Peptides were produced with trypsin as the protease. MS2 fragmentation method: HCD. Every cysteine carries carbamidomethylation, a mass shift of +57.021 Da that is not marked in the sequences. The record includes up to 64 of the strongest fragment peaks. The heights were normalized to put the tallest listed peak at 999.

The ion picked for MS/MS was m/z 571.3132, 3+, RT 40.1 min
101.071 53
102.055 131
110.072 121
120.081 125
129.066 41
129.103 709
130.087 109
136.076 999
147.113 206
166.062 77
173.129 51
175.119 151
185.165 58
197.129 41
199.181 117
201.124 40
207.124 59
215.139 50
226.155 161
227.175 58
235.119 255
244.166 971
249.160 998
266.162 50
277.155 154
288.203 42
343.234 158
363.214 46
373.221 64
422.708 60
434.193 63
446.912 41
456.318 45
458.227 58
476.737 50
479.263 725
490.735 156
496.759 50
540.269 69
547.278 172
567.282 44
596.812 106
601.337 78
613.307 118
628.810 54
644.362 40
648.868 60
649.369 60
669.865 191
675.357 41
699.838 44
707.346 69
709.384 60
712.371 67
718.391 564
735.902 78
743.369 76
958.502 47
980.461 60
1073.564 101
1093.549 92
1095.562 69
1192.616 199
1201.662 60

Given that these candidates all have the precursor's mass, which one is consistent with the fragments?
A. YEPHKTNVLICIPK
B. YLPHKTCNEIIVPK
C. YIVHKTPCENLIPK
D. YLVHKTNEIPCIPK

B = YLPHKTCNEIIVPK. The b and y ion matches total 2 for A, 11 for B, 4 for C and 4 for D.

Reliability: 99%
What each peak is: 102.055 [immonium E]; 110.072 [immonium H]; 129.103 [y1-H2O+]; 130.087 [y1-NH3+]; 136.076 [immonium Y]; 147.113 [y1+]; 197.129 [int. VP]; 199.181 [int. II-CO]; 207.124 [int. PH-CO]; 226.155 [y2-H2O+]; 227.175 [int. II]; 235.119 [int. PH]; 244.166 [y2+]; 249.160 [a2+]; 266.162 [int. HK]; 277.155 [b2+]; 343.234 [y3+]; 363.214 [int. PHK]; 446.912 [y11+++]; 456.318 [y4+]; 479.263 [y12+++]; 601.337 [y10++]; 628.810 [b10++]; 669.865 [y11++]; 709.384 [y12-H2O++]; 718.391 [y12++]; 1073.564 [y9+]; 1201.662 [y10+]